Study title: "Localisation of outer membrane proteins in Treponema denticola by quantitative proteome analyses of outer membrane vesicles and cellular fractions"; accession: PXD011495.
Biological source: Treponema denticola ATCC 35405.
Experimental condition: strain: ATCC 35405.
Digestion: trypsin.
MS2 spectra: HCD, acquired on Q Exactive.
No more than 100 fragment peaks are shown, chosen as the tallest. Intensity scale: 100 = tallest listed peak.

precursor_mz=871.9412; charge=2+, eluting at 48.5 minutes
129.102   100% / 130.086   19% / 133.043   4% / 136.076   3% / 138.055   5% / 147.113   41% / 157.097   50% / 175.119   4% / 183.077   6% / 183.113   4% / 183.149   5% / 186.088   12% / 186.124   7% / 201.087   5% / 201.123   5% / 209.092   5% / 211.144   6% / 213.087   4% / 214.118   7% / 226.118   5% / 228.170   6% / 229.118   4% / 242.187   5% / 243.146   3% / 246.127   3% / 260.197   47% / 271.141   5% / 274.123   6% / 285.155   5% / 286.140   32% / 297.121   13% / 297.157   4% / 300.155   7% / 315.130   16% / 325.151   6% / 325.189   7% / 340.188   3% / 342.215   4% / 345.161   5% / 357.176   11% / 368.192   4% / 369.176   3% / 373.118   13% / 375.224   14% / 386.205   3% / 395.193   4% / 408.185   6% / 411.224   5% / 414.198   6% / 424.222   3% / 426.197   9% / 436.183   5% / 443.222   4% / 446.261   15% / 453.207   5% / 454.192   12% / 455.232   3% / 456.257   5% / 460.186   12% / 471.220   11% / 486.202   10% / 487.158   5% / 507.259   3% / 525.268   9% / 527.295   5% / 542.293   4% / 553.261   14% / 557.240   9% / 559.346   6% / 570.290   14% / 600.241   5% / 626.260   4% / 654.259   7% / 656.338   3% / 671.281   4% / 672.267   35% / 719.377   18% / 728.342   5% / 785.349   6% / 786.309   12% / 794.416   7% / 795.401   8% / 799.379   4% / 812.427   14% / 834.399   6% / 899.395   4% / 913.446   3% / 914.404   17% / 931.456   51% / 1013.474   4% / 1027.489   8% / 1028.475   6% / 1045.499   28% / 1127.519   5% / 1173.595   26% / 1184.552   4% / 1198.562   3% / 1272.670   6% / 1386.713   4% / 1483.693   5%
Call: GVEANVKNPDC(cam)LADIK
Reliability: 99%
Close rivals: none close
PTMs: carbamidomethylation on C11 | Chemical formula: C73H123N21O26S | Theoretical neutral mass: 1741.8669 Da | Intensity explained: 79% | Bonds covered: 14 of 15 | Protein: Lipoprotein, putative (TDE_1072, Q73NT0) | Protein positions: 664-679 | Order taken from the database: G1-V2
Identified fragments: 129.10 [a2], 130.09 [y1-17], 133.04 [imm(C(cam))], 147.11 [y1], 157.10 [b2], 183.08 [EA-18 internal], 186.09 [AN internal], 186.12 [NV-28 internal], 201.09 [EA internal], 201.12 [VE-28 internal], 213.09 [PD internal], 214.12 [NV internal], 228.17 [VK internal], 229.12 [VE internal], 242.19 [y2-18], 243.15 [KN internal], 246.13 [C(cam)L-28 internal], 260.20 [y2], 274.12 [C(cam)L internal], 285.16 [ANV internal], 286.14 [b3], 297.12 [EAN-18 internal], 300.16 [VEA internal], 315.13 [EAN internal], 342.22 [NVK internal], 345.16 [C(cam)LA internal], 357.18 [b4], 373.12 [PDC(cam) internal], 375.22 [y3], 414.20 [VEAN internal], 443.22 [a5], 446.26 [y4], 453.21 [b5-18], 454.19 [b5-17], 456.26 [NVKN internal], 460.19 [DC(cam)LA internal], 471.22 [b5], 486.20 [PDC(cam)L internal], 487.16 [NPDC(cam) internal], 542.29 [a6], 553.26 [b6-17], 557.24 [PDC(cam)LA internal], 559.35 [y5], 570.29 [b6], 672.27 [PDC(cam)LAD internal], 719.38 [y6], 794.42 [b8-18], 795.40 [b8-17], 812.43 [b8], 834.40 [y7], 913.45 [y8-18], 931.46 [y8], 1027.49 [y9-18], 1028.48 [y9-17], 1045.50 [y9], 1173.60 [y10], 1272.67 [y11], 1386.71 [y12], 1483.69 [b14]